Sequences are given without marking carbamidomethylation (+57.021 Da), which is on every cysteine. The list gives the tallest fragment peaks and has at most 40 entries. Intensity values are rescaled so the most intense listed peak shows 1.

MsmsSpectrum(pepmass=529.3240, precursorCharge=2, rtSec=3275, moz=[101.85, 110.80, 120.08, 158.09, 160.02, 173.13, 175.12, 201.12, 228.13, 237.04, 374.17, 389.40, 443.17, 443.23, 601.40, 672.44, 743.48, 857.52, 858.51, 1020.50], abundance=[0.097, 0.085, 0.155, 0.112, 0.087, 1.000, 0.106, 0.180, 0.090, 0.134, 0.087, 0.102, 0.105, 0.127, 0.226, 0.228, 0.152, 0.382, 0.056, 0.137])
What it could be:
1. SINAASLLLR, 0.99
Chemical formula: C46H84N14O14
Share of listed intensity explained: 68%
Source protein: DegT/DnrJ/EryC1/StrS aminotransferase (HMPREF9195_01883, A0AA87NLL1)
Precursor neutral mass: 1056.633 Da
Residues the ladder does not order: S1-I2, S6-L9
Peak labels:
y1-NH3 158.09
a2 173.13
y1 175.12
b2 201.12
internal IN 228.13
y5 601.40
y6 672.44
y7 743.48
y8 857.52

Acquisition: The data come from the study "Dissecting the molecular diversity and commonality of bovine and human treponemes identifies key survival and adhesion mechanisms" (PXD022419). Sample details: material: cell pellet. Cleavage enzyme: trypsin. Acquired on Q Exactive.